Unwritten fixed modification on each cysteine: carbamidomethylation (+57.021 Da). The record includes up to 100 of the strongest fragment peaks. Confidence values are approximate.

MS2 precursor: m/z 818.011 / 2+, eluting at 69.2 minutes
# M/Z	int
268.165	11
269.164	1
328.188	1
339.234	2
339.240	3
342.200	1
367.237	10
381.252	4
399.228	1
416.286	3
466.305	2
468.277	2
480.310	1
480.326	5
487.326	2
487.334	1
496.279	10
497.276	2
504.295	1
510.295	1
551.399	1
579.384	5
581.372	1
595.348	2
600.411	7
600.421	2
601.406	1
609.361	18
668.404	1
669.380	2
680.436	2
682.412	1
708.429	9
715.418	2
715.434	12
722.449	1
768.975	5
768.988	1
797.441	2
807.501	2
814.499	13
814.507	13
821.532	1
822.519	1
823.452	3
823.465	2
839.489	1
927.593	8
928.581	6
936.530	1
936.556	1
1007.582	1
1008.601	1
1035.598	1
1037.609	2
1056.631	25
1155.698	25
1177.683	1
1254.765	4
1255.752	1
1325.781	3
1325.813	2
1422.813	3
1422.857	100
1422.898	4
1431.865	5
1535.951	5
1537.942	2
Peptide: VLPAVVEIVDIAGLVK
Assignment confidence: high
Modifications: none
Formula: C77H135N17O21
From protein: Ribosome-binding ATPase YchF (ychF, A0A3M7TI02)
Protein positions: 61-76
Organism: Chryseobacterium nematophagum
Ion assignments:
| m/z | ion |
|---|---|
| 268.165 | int PAV |
| 328.188 | int VVE |
| 342.200 | int VEI |
| 367.237 | int PAVV |
| 381.252 | b4 |
| 416.286 | y4 |
| 480.326 | b5 |
| 487.326 | y5 |
| 496.279 | int PAVVE |
| 579.384 | b6 |
| 600.411 | y6 |
| 609.361 | int PAVVEI |
| 680.436 | a7 |
| 708.429 | b7 |
| 715.434 | y7 |
| 814.507 | y8 |
| 927.593 | y9 |
| 1035.598 | b10 |
| 1056.631 | y10 |
| 1155.698 | y11 |
| 1254.765 | y12 |
| 1325.813 | y13 |
| 1422.857 | y14 |
| 1535.951 | y15 |

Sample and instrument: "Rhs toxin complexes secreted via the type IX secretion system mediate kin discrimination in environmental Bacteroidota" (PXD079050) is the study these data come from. The sample analysed here came from Chryseobacterium nematophagum. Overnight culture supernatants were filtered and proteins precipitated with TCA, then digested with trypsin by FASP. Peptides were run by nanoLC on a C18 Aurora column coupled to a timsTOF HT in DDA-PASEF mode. The digest was prepared with trypsin. Instrument of acquisition: timsTOF HT.